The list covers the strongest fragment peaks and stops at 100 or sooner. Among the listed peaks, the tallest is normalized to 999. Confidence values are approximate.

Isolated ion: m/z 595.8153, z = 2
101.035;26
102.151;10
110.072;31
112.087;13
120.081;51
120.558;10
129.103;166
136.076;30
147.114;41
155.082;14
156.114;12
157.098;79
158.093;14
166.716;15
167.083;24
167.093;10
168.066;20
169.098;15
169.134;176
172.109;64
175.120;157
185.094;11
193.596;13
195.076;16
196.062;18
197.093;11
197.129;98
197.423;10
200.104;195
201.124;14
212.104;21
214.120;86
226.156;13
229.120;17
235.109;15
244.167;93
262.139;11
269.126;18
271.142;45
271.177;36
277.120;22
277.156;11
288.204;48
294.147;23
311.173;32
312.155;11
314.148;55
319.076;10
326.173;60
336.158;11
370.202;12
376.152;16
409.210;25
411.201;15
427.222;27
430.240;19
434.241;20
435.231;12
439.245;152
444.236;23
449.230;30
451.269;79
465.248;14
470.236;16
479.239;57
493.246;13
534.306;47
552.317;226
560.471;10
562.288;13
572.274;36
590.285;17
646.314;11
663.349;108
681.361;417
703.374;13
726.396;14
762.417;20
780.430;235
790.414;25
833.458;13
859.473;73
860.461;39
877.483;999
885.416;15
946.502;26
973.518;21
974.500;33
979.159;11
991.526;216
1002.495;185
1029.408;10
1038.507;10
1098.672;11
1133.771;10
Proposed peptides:
  (carb)-GVNPVETYIR [99%]
Precursor error: +5.8 ppm; Explained intensity: 73%; Protein's organism: Homo sapiens; Order not fixed by the main ion series: none
Peak identities: 101.035 -> b1+, 112.087 -> Imm-R-NH3, 136.076 -> Imm-Y, 158.093 -> y1-NH3+, 169.134 -> PV-CO internal, 172.109 -> a2+, 175.120 -> y1+, 197.129 -> PV internal, 200.104 -> b2+, 201.124 -> VE-CO internal, 212.104 -> NP internal, 214.120 -> VN internal, 229.120 -> VE internal, 271.177 -> y2-NH3+, 277.156 -> YI internal, 288.204 -> y2+, 311.173 -> VNP internal, 314.148 -> b3+, 326.173 -> PVE internal, 411.201 -> b4+, 427.222 -> PVET internal, 430.240 -> y7-H2O++, 434.241 -> y3-NH3+, 439.245 -> y7++, 451.269 -> y3+, 493.246 -> b5-NH3+, 534.306 -> y4-H2O+, 552.317 -> y4+, 590.285 -> PVETY internal, 663.349 -> y5-H2O+, 681.361 -> y5+, 703.374 -> PVETYI internal, 762.417 -> y6-H2O+, 780.430 -> y6+, 859.473 -> y7-H2O+, 860.461 -> y7-NH3+, 877.483 -> y7+, 885.416 -> b8-H2O+, 973.518 -> y8-H2O+, 974.500 -> y8-NH3+, 991.526 -> y8+

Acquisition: The sample was obtained from Homo sapiens. Recorded for this sample: clinical group: histologically normal; time: adult; material: liver; extract: basic reversed-phase peptide fractionation; method: basic reversed-phase fractionation, LTQ Orbitrap Velos; fraction: 04. For these spectra the fragmentation method was HCD.